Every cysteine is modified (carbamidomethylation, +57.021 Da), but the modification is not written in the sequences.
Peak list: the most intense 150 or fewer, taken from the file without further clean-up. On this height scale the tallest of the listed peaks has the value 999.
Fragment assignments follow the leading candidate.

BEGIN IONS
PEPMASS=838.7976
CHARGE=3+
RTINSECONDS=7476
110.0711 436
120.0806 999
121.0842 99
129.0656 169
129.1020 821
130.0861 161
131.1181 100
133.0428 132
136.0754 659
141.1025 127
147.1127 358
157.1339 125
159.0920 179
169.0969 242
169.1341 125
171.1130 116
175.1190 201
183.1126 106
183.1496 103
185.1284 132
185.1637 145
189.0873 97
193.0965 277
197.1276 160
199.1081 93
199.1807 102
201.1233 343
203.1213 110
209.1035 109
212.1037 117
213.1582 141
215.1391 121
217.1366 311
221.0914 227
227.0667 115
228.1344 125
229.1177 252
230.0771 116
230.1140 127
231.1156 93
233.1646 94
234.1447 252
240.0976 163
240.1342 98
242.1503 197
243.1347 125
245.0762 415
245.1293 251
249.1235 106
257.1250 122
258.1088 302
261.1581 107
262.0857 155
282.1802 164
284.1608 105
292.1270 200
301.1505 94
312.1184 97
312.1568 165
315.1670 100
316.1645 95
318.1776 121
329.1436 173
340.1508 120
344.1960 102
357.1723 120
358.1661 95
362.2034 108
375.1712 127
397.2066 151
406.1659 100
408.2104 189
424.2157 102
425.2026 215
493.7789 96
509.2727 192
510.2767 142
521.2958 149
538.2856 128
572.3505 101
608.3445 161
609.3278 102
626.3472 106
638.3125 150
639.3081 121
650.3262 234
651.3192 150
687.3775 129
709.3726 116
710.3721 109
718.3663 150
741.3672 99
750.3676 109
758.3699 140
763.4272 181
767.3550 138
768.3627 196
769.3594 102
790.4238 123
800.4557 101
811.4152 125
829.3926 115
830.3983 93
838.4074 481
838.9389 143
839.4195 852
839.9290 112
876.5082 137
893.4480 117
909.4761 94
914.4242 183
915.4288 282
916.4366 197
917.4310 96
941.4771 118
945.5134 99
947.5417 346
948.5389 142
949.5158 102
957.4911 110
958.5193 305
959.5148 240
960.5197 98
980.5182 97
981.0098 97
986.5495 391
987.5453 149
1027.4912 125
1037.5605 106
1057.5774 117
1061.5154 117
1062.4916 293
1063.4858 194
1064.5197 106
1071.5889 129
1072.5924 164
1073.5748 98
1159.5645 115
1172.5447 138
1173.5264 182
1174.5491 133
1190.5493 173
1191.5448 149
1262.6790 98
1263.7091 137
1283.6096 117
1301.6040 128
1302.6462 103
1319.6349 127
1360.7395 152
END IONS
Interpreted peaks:
  147.1127 y1 +K
  234.1447 y2 +S
  408.2104 y4 +SS
  521.2958 y5 +L
  650.3262 y6 +E
  763.4272 y7 +L
  876.5082 y8 +L
  947.5417 y9 +A
  1360.7395 y13
  980.5182 y19^2
  258.1088 b2 +QE
  329.1436 b3 +A
  626.3472 b6 +LLA
  129.1020 y1-H2O
  130.0861 y1-NH3
  240.0976 b2-H2O
  312.1184 b3-NH3
  424.2157 b4-H2O
  425.2026 b4-NH3
  538.2856 b5-NH3
  608.3445 b6-H2O
  609.3278 b6-NH3
  811.4152 b16-NH3^2
  230.1140 a2
  301.1505 a3
  948.5389 y9+i
Rank 1: QEALLAAISEKDANIALLELSSSK (probable)
PTMs: none | Theoretical neutral mass: 2513.3588 Da | Bonds covered: 13 of 23 | Observed mass: 2513.371 Da | Stretches of unproven order: Q1-E2, A7-K11, D12-I15

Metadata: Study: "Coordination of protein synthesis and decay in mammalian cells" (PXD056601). Sample from Mus musculus. The peptides result from digestion with trypsin. The instrument was Orbitrap Exploris 480, and the fragmentation method was HCD.